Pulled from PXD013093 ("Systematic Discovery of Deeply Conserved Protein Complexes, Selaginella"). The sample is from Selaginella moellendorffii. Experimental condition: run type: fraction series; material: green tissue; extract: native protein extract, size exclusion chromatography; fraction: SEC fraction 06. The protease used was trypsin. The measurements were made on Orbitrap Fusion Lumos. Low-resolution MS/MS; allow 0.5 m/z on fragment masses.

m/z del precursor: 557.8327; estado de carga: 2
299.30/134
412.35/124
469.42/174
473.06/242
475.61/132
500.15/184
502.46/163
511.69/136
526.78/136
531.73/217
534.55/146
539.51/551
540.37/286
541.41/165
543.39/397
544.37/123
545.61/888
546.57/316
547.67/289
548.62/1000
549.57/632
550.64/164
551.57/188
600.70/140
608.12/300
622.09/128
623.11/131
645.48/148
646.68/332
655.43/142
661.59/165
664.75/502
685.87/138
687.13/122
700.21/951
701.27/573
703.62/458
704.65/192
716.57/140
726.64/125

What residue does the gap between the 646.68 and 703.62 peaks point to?
Between the peaks lies a gap of 56.94, matching glycine (G), for which the residue mass is 57.02.

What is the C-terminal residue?
It is arginine (R).

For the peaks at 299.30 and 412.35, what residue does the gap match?
Peak-to-peak difference 113.05; matches leucine or isoleucine (L/I), residue mass 113.08.

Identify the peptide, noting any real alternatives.
AVQIGGVTLTR (confidence 95%)

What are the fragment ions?
299.30 → b3
412.35 → b4
469.42 → b5
473.06 → y9^2
646.68 → y6
703.62 → y7
704.65 → y7 isotope
726.64 → b8

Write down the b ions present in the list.
b3, b4, b5 and b8.

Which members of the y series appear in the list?
y6, y7 and y9.